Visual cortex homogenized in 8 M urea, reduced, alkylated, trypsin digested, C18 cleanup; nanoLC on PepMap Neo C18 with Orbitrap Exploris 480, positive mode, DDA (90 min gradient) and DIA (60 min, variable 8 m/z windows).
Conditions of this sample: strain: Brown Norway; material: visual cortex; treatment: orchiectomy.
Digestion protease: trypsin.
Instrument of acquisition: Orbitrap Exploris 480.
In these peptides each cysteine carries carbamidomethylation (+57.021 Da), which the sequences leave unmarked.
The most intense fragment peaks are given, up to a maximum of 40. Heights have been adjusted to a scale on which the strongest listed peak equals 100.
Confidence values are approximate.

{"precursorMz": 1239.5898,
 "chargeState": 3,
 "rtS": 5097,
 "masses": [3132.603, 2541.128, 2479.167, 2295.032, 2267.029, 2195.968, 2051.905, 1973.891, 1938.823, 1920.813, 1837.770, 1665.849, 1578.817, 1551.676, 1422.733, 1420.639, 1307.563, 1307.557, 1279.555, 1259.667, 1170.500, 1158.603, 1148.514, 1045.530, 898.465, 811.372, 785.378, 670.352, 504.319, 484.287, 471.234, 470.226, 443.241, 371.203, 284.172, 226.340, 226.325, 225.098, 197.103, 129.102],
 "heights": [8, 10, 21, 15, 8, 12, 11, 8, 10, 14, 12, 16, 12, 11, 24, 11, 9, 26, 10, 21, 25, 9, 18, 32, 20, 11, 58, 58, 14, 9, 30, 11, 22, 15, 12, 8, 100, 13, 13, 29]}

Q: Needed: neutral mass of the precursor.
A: 3715.748 Da, which is the difference m/z − 1.00728 multiplied by 3.

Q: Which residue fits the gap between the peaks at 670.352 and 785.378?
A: The residue mass of asparagine (N) with deamidation is 115.027, which matches the gap of 115.026.

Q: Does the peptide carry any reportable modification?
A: Yes, it is modified: deamidation on N27.

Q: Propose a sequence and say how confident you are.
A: VFSHPQDCAQHLMNGDTLSGVYTIFLN[+0.9840]GELSHK (0.99)

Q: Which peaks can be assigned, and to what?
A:
  129.102 y1-H2O
  197.103 internal SH-CO
  225.098 internal SH
  284.172 y2
  371.203 y3
  443.241 a4
  471.234 b4
  484.287 y4
  670.352 y6
  785.378 y7
  811.372 b7
  898.465 y8
  1045.530 y9
  1170.500 b10
  1259.667 y11
  1279.555 a11
  1307.557 b11
  1420.639 b12
  1422.733 y12
  1551.676 b13
  1578.817 y14
  1665.849 y15
  1837.770 b16
  1920.813 b17-H2O
  1938.823 b17
  2051.905 b18
  2195.968 b20
  2267.029 a21
  2295.032 b21
  2541.128 b23-H2O

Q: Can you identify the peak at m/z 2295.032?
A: m/z 2295.032 is due to b21, that is, the first 21 residues (VFSHPQDCAQHLMNGDTLSGV), charge 1+.

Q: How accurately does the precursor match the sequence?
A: From the calculated m/z, 1239.5872, an error of +2.1 ppm follows.

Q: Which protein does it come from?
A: Tenascin-R (Tnr, Q05546), residues 1129 to 1161.

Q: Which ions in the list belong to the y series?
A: y2, y3, y4, y6, y7, y8, y9, y11, y12, y14 and y15.